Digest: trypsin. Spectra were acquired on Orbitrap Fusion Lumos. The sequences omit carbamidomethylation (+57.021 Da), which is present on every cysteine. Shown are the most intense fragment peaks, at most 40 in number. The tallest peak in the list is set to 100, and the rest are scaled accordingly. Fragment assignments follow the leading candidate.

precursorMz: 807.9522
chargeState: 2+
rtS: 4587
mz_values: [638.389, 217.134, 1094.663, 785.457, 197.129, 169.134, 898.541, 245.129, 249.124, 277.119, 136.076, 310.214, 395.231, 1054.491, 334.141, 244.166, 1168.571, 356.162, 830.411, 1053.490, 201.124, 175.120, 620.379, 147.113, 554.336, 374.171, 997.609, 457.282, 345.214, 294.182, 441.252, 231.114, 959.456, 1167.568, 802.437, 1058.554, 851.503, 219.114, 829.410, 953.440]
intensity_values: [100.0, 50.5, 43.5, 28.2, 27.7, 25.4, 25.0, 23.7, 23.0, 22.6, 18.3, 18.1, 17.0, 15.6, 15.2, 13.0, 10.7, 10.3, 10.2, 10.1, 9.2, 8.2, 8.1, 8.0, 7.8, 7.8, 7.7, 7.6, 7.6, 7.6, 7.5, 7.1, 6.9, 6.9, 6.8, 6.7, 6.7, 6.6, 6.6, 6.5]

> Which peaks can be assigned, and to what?
147.113 is y1 | 244.166 is y2 | 345.214 is y3 | 638.389 is y6 | 785.457 is y7 | 898.541 is y8 | 997.609 is y9 | 1094.663 is y10 | 277.119 is b2 | 374.171 is b3 | 620.379 is y6-H2O | 356.162 is b3-H2O | 249.124 is a2 | 169.134 is PV-CO internal | 197.129 is PV internal | 201.124 is VT internal | 217.134 is FP-CO internal | 245.129 is FP internal | 294.182 is PPV internal | 310.214 is PVL internal | 395.231 is PPVT internal | 441.252 is PFPV internal | 457.282 is FPVL internal | 554.336 is PFPVL internal

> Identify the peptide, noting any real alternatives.
EFPFPVLFPPVTPK (prob. 0.99)

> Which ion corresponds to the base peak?
The peak at m/z 638.389 is the ion y6, which here means the last 6 residues (PPVTPK), charge 1+.

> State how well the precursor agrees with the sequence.
m/z (calc) = 807.9502; error = +2.5 ppm.

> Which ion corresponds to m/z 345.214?
Assignment for m/z 345.214: y3, i.e. the last 3 residues (TPK), charge 1+.